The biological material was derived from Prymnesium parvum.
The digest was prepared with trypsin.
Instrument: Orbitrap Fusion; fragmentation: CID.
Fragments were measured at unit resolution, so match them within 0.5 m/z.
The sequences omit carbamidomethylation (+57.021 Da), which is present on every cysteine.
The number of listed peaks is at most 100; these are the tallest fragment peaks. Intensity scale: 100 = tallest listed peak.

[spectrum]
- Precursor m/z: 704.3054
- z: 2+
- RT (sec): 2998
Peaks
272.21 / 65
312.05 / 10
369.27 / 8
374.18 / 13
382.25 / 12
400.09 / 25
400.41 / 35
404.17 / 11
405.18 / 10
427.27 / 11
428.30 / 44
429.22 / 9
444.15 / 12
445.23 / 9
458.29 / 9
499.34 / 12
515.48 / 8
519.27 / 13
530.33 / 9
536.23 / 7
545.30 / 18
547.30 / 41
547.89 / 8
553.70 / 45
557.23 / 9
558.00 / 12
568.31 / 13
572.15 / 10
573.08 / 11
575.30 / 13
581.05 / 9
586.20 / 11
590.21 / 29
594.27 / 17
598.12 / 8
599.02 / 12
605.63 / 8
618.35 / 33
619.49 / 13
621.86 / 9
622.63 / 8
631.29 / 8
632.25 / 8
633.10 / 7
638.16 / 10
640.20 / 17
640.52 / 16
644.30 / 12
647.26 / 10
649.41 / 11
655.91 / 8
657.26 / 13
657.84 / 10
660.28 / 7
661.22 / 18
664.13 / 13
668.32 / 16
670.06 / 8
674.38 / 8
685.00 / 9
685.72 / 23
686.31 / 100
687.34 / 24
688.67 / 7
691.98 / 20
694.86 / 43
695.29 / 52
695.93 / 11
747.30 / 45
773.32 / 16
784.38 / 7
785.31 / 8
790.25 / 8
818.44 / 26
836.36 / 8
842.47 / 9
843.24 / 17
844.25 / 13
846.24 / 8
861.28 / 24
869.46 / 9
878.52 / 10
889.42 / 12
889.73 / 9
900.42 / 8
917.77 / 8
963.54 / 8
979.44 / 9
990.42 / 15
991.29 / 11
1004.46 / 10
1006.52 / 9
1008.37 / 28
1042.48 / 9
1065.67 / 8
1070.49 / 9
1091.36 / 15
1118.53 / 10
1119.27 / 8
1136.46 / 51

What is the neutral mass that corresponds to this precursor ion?
The value is 1406.596 Da, the product of (m/z − 1.00728) and 2.

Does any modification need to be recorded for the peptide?
None to report.

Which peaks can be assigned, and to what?
272.21 (y2), 400.41 (y3), 547.30 (y4), 618.35 (y5), 747.30 (y6), 374.18 (y6^2), 818.44 (y7), 889.42 (y8), 1004.46 (y9), 647.26 (y12^2), 404.17 (b4), 519.27 (b5), 590.21 (b6), 661.22 (b7), 790.25 (b8), 861.28 (b9), 1008.37 (b10), 1136.46 (b11), 382.25 (y3-18), 572.15 (b6-18), 990.42 (b10-18), 695.29 (precursor-18^2), 619.49 (y5 13C), 991.29 (b10-18 13C)

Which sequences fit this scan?
NSDSDAAEAFQPR
Assignment confidence: 0.99

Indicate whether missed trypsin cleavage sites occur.
There are none.

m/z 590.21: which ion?
m/z 590.21 represents b6, namely the first 6 residues (NSDSDA), charge 1+.

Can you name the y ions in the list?
y2, y3, y4, y5, y6, y7, y8, y9 and y12.